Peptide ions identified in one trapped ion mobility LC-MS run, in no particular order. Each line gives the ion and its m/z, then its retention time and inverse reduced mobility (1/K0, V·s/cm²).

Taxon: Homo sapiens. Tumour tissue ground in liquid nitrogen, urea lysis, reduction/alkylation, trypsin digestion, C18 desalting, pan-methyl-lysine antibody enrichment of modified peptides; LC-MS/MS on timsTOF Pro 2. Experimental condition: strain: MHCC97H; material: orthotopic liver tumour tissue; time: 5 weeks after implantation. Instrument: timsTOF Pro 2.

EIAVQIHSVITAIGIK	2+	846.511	51.6	1.149
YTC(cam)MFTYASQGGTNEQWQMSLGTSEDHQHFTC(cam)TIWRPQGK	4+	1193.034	46.2	1.106
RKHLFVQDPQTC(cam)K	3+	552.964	10.2	0.879
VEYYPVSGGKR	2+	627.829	16.6	0.916
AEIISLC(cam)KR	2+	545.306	23.0	0.849
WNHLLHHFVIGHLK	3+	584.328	28.5	0.872
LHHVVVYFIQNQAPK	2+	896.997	30.2	1.131
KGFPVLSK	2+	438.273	21.2	0.776
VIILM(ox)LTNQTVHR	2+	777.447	39.6	1.079
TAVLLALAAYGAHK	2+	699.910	47.1	1.077
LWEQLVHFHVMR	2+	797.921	45.5	1.105
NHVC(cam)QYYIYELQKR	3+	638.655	27.7	0.872
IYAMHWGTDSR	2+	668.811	27.4	0.979
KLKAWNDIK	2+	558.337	15.3	0.914
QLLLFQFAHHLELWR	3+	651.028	56.7	0.915
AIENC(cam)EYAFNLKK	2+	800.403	29.6	1.062
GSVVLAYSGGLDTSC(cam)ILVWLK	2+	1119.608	58.8	1.289
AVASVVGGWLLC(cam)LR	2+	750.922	58.4	1.020
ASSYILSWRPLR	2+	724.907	42.6	1.021
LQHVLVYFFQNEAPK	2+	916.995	47.3	1.149
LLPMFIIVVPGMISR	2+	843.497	59.0	1.106
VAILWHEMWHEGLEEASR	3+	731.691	45.9	0.905
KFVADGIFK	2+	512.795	30.1	0.850
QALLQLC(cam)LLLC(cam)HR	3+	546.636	53.3	0.838
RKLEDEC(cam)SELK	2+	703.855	9.9	1.001
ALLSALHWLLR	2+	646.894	56.1	1.013
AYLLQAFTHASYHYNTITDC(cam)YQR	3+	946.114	44.7	1.075
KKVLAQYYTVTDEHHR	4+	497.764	13.6	0.800
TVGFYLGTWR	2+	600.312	48.4	0.916
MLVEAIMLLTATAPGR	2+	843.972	58.9	1.203
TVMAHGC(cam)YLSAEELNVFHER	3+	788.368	39.6	1.045
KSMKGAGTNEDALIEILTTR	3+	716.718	46.2	0.909
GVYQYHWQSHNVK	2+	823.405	17.3	1.105
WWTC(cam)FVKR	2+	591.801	37.3	0.903
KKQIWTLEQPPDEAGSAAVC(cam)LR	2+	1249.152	35.8	1.297
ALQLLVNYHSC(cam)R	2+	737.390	33.0	1.049
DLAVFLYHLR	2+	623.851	52.6	0.966
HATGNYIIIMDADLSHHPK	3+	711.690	34.1	1.011
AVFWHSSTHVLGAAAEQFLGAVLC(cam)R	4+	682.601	57.7	0.994
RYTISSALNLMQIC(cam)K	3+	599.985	46.5	0.862
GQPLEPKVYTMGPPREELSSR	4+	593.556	29.8	0.898
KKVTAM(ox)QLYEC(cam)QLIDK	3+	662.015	26.1	0.855
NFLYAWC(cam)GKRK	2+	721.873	29.0	1.039
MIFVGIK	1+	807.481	39.0	1.311
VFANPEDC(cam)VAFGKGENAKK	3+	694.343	24.6	0.945
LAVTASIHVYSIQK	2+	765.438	34.7	1.077
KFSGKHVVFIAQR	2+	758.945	15.9	1.055
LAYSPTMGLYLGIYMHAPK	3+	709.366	54.1	1.001
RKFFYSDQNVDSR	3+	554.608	17.4	0.802
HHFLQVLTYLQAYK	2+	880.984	48.7	1.125
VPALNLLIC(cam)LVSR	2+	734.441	58.9	1.023
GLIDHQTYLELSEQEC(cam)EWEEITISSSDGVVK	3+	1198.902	58.4	1.120
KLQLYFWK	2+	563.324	42.9	0.898
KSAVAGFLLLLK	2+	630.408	52.8	0.970
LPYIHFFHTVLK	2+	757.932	44.8	1.078
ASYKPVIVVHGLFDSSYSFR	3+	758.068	47.7	1.014
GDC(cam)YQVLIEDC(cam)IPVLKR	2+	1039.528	50.4	1.273